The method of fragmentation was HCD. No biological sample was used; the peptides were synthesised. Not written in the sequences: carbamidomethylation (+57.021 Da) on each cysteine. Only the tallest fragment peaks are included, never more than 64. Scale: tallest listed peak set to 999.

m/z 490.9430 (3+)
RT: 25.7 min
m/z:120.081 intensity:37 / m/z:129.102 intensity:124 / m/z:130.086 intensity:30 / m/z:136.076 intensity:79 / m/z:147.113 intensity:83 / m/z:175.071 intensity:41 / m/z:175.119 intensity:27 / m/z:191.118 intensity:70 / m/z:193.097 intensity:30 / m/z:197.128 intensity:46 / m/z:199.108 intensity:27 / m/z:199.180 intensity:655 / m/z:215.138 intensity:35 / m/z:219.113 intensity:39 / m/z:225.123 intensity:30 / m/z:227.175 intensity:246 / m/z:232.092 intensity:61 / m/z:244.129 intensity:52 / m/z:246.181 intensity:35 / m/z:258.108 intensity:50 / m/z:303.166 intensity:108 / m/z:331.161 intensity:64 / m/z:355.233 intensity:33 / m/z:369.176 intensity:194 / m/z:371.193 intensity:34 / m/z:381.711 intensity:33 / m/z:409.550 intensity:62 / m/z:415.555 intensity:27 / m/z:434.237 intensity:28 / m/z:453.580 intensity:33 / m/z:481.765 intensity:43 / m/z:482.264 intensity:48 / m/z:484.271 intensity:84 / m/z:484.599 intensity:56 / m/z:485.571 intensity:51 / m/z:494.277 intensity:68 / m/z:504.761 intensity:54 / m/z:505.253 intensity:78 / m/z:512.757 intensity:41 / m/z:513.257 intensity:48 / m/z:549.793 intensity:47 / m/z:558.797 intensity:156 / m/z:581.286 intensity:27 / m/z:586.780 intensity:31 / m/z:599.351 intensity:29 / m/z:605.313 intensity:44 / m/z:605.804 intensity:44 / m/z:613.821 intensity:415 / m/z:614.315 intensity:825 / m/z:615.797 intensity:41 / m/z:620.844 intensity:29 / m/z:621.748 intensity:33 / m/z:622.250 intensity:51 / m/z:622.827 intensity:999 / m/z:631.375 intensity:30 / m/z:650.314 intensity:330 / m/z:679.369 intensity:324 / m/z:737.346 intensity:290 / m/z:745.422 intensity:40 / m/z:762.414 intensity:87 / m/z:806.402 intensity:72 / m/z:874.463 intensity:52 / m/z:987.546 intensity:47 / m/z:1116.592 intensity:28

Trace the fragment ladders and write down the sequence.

Precursor neutral mass is 1469.807 Da (m/z 490.9430, charge state 3+).

Series: y; read from: C-terminus; start: water plus a proton (19.018):
y1 147.113: +128.095 = K
y2 246.181: +99.068 = V
y ion 631.375: +385.194 = an open gap
y ion 745.422: +114.047 = N
y ion 874.463: +129.041 = E
y ion 987.546: +113.083 = L/I
y ion 1116.592: +129.046 = E
Subtracting the last y ion from MH+: 354.22 = an open gap

b ladder (N-terminus first), start = proton (1.007):
b2 227.175: +226.168 = possibly L/I + L/I
b3 355.233: +128.058 = Q
b4 484.271: +129.038 = E

Putting the steps together: {226.168}QELEN{385.194}VK. This is not a full sequence. I and L are not distinguished.

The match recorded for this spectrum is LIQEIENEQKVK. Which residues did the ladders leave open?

LI accounts for the 226.168 gap (calc. 226.168).
EQK accounts for the 385.194 gap (calc. 385.196).
The peptide's calculated mass is 1469.809 Da.

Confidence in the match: high, 99%
Peak annotations:
ion	m/z
y1-H2O	129.102
y1-NH3	130.086
y1	147.113
a2	199.180
b2	227.175
y2	246.181
int(QE)	258.108
b3	355.233
int(IQE)	371.193
y10+++	415.555
b4	484.271
y8++	494.277
y9-H2O++	549.793
y9++	558.797
y10-H2O++	613.821
y10-NH3++	614.315
y10++	622.827
y5	631.375
y11++	679.369
y6	745.422
y7	874.463
y8	987.546
y9	1116.592